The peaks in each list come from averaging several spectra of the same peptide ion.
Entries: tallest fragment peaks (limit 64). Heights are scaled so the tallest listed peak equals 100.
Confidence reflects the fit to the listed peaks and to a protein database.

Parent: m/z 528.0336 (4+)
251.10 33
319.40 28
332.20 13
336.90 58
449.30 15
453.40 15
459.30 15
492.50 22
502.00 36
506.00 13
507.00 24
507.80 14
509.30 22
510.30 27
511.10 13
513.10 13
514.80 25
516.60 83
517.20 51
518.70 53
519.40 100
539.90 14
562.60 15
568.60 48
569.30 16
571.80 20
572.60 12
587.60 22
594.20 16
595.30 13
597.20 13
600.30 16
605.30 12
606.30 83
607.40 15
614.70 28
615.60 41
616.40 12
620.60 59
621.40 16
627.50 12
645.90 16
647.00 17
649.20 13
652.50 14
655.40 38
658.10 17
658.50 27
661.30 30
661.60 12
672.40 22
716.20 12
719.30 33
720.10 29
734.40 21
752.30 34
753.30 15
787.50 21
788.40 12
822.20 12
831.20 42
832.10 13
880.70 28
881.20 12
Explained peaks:
  672.40 y(5)
  336.90 y(5)(2+)
  615.60 y(10)(2+)
  831.20 y(14)(2+)
  620.60 y(16)(3+)
  251.10 b(2)
  449.30 b(4)
  752.30 b(7)
  539.90 b(10)(2+)
  719.30 b(13)(2+)
  568.60 b(15)(3+)
  517.20 y(4)-H2O
  332.20 b(3)-H2O
  605.30 b(6)-H2O
  787.50 y(6) or y(13)(2+)
  880.70 y(15)(2+) or b(8)
  753.30 b(7) 13C
Call: HLVVSSEKPTPFDHQLFK
Assignment confidence: 0.99
Chemical formula: C98H149N25O27
Explained intensity: 33%
Source protein: Glycine N-acyltransferase-like protein Keg1 (Keg1, Q9Z2Y0)
Organism: Rattus norvegicus
Order not fixed by the main ion series: H1-L2, S5-E7, P9-T10, P11-D13, H14-Q15, L16-K18

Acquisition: The sample was prepared from Rattus norvegicus. The method of fragmentation was CID. Expect fragment mass errors of up to 0.5 m/z.